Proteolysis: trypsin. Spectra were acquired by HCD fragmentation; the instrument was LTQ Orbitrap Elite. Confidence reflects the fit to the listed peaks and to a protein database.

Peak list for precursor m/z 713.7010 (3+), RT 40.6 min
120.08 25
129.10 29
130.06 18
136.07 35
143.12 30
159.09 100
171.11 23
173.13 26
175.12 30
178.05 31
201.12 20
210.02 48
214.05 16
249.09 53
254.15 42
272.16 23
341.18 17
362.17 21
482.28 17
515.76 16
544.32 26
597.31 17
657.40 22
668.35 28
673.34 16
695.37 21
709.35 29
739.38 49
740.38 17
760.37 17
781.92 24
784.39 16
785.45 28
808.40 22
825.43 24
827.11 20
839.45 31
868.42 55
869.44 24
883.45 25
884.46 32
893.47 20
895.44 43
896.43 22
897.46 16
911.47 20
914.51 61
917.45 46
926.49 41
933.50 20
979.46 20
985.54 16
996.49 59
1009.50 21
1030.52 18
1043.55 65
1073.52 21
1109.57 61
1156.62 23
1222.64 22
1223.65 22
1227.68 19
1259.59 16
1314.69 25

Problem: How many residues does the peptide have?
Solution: Its length is 20 residues.

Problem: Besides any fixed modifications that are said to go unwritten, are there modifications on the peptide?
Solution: Yes, the peptide carries oxidation on M2.

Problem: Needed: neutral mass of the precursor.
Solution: A neutral mass of 2138.081 Da follows from (m/z − 1.00728) × 3.

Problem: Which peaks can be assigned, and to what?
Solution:
y1	175.12
b2	249.09
PSGV internal	341.18
b3	362.17
y4	482.28
y5	597.31
y6	668.35
y7	739.38
y15²⁺	781.92
y16²⁺	825.43
y8	868.42
y9-NH3	979.46
y9	996.49
b10	1030.52
y10	1109.57
y11	1222.64
y11 isotope	1223.65

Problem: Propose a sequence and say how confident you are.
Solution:
  TM(ox)IQSPSGVILQEAADVHAR, high